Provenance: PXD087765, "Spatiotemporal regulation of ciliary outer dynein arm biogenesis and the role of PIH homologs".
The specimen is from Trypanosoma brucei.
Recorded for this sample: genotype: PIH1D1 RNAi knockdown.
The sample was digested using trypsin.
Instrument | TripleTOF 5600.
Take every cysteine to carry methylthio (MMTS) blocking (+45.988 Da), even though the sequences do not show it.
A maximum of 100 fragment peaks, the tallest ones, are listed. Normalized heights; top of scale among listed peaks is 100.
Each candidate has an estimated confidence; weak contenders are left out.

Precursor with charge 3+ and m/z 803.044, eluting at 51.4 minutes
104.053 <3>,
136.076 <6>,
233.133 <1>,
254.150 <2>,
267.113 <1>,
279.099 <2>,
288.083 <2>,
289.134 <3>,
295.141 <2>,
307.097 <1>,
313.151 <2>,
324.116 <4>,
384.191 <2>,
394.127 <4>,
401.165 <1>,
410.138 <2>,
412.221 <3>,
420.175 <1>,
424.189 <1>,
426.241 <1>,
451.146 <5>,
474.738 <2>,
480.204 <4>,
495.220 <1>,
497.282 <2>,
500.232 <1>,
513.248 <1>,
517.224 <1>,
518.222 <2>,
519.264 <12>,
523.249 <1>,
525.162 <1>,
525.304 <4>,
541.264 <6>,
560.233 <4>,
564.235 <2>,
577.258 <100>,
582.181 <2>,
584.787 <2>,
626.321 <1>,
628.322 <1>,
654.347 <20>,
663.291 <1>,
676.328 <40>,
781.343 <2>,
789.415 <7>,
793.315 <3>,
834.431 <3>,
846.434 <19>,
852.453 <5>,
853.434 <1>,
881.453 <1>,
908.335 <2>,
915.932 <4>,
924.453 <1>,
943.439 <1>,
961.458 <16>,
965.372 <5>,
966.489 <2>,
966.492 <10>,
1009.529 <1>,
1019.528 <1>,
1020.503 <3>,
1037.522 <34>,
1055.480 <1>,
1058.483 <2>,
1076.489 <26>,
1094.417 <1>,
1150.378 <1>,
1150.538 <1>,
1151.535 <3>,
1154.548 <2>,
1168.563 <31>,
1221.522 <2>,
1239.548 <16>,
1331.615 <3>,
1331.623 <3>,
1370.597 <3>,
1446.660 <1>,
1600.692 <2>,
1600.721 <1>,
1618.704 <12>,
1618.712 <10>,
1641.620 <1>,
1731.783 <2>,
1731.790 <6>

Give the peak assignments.
324.12 is y2; 480.20 is y4; 577.26 is y5; 289.13 is y5^2; 676.33 is y6; 789.42 is y7; 846.43 is y8; 961.46 is y9; 1076.49 is y10; 1239.55 is y11; 1370.60 is y12; 426.24 is b5; 525.30 is b6; 654.35 is b7; 852.45 is b9; 966.49 is b10; 1037.52 is b11; 1168.56 is b12; 1331.62 is b13; 1446.66 is b14; 1618.70 is b16; 1731.79 is b17; 560.23 is y5-17; 943.44 is y9-18; 1058.48 is y10-18; 834.43 is b9-18; 1019.53 is b11-18; 1020.50 is b11-17; 1151.54 is b12-17; 1600.69 is b16-18; 1009.53 is a11; 254.15 is int(VPG); 279.10 is int(YD); 288.08 is int(DDG); 295.14 is int(PTN-18); 313.15 is int(PTN); 384.19 is int(PTNA); 394.13 is int(YDD); 401.17 is int(DDGL); 410.14 is int(MYD); 412.22 is int(PGSAV); 451.15 is int(YDDG); 525.16 is int(MYDD); 541.26 is int(PGSAVE); 104.05 is imm(M); 136.08 is imm(Y)

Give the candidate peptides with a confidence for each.
IPGSAVEPTNAMYDDGLVPGVCR (prob. 0.98)

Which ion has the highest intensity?
Identity of m/z 577.258: y5 - the last 5 residues (PGVCR), charge 1+.

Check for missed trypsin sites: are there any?
Missed sites: 0.

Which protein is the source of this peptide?
C3H1-type domain-containing protein (Tb07.28I8.10, D6XKD1), residues 45 to 67.

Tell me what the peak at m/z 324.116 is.
m/z 324.116 = y2; the last 2 residues (CR), charge 1+.